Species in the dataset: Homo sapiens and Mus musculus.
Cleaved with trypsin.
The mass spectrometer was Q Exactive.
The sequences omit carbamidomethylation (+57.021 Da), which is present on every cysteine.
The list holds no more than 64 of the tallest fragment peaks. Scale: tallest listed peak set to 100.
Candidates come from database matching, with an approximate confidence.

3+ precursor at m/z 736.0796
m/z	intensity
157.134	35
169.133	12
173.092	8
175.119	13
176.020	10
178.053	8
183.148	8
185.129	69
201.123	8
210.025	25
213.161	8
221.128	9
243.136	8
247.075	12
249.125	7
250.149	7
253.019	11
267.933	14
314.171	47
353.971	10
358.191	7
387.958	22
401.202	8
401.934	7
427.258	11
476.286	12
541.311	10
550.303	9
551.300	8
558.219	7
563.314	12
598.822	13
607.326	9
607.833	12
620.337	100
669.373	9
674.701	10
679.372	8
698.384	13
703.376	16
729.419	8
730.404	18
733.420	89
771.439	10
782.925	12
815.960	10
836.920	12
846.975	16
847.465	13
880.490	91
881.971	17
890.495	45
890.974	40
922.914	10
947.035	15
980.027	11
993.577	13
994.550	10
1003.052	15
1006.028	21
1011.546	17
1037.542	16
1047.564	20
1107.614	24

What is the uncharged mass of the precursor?
From (m/z − 1.00728) × 3 we get 2205.217 Da.

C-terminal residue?
Arginine, i.e. R.

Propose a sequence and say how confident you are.
LAELSKSNKQNLFLGSLTSR
Certainty: 99%

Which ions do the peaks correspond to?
[(175.119, "y1"), (476.286, "y4"), (563.314, "y5"), (620.337, "y6"), (733.420, "y7"), (880.490, "y8"), (993.577, "y9"), (1107.614, "y10"), (782.925, "y14++"), (846.975, "y15++"), (890.495, "y16++"), (947.035, "y17++"), (1011.546, "y18++"), (674.701, "y18+++"), (698.384, "y19+++"), (185.129, "b2"), (314.171, "b3"), (427.258, "b4"), (729.419, "b7"), (550.303, "b10++"), (607.326, "b11++"), (881.971, "y16-NH3++"), (1003.052, "y18-NH3++"), (541.311, "b10-H2O++"), (598.822, "b11-NH3++"), (157.134, "a2"), (730.404, "precursor-NH3+++"), (201.123, "internal LS"), (243.136, "internal EL"), (401.202, "internal AELS"), (607.833, "b11++ M+1")]